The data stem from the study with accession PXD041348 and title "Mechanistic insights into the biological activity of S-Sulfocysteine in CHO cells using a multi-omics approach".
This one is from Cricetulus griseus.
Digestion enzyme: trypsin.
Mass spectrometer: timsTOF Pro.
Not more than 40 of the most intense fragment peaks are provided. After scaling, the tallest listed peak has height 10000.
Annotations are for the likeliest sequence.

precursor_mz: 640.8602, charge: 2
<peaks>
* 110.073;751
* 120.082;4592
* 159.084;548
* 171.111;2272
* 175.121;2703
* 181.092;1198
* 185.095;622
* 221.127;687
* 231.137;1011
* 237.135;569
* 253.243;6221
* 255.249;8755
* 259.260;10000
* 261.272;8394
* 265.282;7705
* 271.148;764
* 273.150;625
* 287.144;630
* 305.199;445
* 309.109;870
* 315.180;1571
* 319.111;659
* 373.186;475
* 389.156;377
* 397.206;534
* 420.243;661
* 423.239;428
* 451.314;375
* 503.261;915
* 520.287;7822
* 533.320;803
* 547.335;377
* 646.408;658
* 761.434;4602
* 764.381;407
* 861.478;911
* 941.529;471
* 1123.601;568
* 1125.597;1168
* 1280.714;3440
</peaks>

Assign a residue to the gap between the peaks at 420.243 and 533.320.
Gap: 113.077 | Match: leucine or isoleucine (L/I) | Residue mass: 113.084

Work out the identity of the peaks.
175.12,y1+ +R
423.24,y3+ +TF
520.29,y4+ +P
861.48,y7+ +IID
420.24,b1+ +(+304.21)-D
533.32,b2+ +I
646.41,b3+ +I
761.43,b4+ +D
503.26,y4-NH3+
941.53,b6-H2O+
1280.71,precursor+
120.08,Imm-F

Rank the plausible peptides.
(+304.21)-DIIDPTFR (prob. 99%)

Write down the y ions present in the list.
y1, y3, y4 and y7.

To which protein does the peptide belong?
Di-N-acetylchitobiase (Ctbs, A0A9J7F8U3), residues 100 to 107; the same sequence is also encoded elsewhere (other genes: 1).

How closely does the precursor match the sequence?
The calculated value is m/z 640.8621, and the resulting error is -3.0 ppm.

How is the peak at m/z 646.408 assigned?
mz=646.408; ion=b3+; description=the first 3 residues (DII), charge 1+